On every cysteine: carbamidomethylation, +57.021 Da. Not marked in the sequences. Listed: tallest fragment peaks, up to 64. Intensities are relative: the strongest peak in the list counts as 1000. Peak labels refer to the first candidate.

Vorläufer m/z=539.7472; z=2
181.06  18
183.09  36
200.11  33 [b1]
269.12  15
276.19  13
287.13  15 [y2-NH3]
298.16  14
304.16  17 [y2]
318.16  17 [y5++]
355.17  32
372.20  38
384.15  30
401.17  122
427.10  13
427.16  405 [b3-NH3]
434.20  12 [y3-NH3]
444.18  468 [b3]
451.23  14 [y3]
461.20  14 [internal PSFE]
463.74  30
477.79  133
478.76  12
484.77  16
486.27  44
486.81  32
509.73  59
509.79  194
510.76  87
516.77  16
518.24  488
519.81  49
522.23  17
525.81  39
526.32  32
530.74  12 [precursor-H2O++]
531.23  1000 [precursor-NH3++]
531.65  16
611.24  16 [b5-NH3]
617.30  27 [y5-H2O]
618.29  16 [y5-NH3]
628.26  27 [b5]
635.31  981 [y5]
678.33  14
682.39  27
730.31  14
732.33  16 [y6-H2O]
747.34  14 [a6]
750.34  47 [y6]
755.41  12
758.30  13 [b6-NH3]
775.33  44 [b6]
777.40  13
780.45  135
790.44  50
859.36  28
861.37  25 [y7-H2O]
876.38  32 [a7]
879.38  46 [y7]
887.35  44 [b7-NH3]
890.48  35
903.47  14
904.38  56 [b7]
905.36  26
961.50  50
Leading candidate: (+43.01)-REDPSFER (prob. 99%)
Mods: carbamylation on the N-terminus
Calculated mass: 1077.4839 Da
Precursor error: -3.8 ppm
Bonds covered: 6 of 7
Neutral mass: 1077.480 Da
Order not shown by the fragments: P4-S5

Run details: The sample is from Homo sapiens. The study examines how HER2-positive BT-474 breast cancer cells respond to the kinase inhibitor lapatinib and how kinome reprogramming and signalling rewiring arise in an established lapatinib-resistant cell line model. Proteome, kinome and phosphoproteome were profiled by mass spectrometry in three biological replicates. The sample: strain: BT-474; material: cultured breast cancer cells; extract: full proteome, hydrophilic strong anion exchange fractionation; fraction: 10. The digesting enzyme was trypsin. Fragmentation was carried out by HCD.